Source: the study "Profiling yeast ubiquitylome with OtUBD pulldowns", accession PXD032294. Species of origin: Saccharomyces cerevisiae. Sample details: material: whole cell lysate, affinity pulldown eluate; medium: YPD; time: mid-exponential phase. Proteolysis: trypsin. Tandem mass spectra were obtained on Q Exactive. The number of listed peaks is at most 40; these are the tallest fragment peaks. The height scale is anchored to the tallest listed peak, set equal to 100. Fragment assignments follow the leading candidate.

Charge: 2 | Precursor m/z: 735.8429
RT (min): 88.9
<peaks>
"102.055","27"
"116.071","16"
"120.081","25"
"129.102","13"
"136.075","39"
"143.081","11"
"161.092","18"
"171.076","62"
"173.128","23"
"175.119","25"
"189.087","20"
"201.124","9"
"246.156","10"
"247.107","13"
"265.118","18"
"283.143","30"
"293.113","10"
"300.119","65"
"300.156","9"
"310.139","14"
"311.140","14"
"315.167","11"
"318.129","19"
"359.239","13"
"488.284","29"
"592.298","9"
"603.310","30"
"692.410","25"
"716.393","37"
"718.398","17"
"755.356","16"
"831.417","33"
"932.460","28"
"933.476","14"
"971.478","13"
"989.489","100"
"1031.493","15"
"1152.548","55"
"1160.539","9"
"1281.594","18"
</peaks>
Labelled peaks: 592.30 is y5, 755.36 is y6 +Y, 1031.49 is y8 +YI, 1160.54 is y9 +E, 311.14 is b2 +FY, 129.10 is y1-H2O, 283.14 is a2, 102.06 is immonium E, 120.08 is immonium F, 136.08 is immonium Y
Candidate peptides:
1. FYEYIYSQETK: probable
Mods: none; Molecular formula: C70H95N13O22; Cleavages seen: 4 of 10; Taxon: Saccharomyces cerevisiae; Neutral mass: 1469.671 Da